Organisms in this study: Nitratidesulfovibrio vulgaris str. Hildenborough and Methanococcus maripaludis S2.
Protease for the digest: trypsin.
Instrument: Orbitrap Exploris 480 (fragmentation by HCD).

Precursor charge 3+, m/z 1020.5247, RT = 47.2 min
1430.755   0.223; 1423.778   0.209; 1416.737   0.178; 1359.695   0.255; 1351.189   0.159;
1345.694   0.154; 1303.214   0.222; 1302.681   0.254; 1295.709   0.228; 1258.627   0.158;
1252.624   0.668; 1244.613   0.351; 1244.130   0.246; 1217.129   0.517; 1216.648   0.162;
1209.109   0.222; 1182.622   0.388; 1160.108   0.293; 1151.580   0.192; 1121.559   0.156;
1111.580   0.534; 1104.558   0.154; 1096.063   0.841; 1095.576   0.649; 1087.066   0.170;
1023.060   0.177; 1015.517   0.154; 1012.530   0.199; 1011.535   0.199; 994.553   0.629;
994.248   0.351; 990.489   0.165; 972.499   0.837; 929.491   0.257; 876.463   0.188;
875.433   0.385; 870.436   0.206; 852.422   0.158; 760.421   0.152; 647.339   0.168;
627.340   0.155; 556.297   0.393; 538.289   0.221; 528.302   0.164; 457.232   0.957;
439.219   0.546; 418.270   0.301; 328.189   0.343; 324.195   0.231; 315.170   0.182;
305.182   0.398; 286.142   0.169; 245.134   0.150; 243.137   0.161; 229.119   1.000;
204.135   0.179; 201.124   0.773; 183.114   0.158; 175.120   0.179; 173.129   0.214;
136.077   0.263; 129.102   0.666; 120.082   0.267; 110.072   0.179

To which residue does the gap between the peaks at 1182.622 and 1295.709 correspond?
Between the peaks lies a gap of 113.087, matching leucine or isoleucine (L/I), for which the residue mass is 113.084.

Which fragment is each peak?
ion	m/z
y2	204.135
y3	305.182
y4	418.270
y6	647.339
y7	760.421
y8	875.433
y10	1111.580
y11	1182.622
y12	1295.709
y13	1423.778
y18^2+	972.499
y20^2+	1095.576
y21^2+	1160.108
y22^2+	1217.129
y23^2+	1252.624
y25^2+	1359.695
b2	229.119
b4	457.232
b5	556.297
b6	627.340
b8	870.436
y1-H2O	129.102
y6-H2O^2+	315.170
y20-NH3^2+	1087.066
y21-NH3^2+	1151.580
y23-NH3^2+	1244.130
y25-NH3^2+	1351.189
b3-H2O	324.195
b4-H2O	439.219
b5-H2O	538.289
b8-H2O	852.422
a2	201.124
a5	528.302
int(DVA)	286.142
int(VLD)	328.189
immonium H	110.072
immonium F	120.082
immonium Y	136.077

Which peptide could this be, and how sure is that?
EVLDVANEFVSNGYVQLAHVDINDITGK
Reliability: high

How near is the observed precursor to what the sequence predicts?
Computed m/z 1020.5155, giving +9.0 ppm error.

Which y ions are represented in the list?
y2, y3, y4, y6, y7, y8, y10, y11, y12, y13, y18, y20, y21, y22, y23 and y25.

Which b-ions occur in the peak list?
b2, b4, b5, b6 and b8.